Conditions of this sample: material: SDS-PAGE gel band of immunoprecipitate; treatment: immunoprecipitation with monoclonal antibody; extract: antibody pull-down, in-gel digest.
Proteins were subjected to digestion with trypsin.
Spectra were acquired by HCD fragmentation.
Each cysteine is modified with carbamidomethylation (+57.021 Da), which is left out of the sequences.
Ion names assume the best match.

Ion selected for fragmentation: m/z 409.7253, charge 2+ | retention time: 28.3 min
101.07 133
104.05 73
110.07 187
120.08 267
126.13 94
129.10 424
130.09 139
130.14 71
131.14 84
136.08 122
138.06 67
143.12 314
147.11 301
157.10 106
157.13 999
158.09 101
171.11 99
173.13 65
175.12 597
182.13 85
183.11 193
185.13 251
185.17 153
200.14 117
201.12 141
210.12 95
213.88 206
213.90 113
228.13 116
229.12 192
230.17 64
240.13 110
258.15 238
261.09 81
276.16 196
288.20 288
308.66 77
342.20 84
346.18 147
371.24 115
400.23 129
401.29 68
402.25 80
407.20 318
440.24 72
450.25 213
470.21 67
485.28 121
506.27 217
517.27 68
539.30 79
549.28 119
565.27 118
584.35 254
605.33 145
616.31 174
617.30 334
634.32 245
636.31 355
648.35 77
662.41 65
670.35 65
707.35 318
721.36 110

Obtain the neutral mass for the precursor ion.
817.436 Da. Working: subtract the proton mass 1.00728 from the m/z, then multiply by 2.

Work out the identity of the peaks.
157.13 a2
129.10 y1-H2O
617.30 y5-NH3
407.20 y3
147.11 y1
185.13 b2
634.32 y5
258.15 y2-H2O
506.27 y4
276.16 y2
616.31 y5-H2O
130.09 y1-NH3
101.07 immonium Q
308.66 y5-H2O^2
104.05 immonium M

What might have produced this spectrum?
ALQVMEK
Confidence: 99%
Other candidates: -

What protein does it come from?
Small ribosomal subunit protein mS27 (MRPS27, Q92552, Homo sapiens), residues 259 to 265.

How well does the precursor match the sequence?
The error is -0.9 ppm relative to the theoretical m/z of 409.7257.

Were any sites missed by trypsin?
Zero.

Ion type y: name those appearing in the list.
y1, y2, y3, y4 and y5.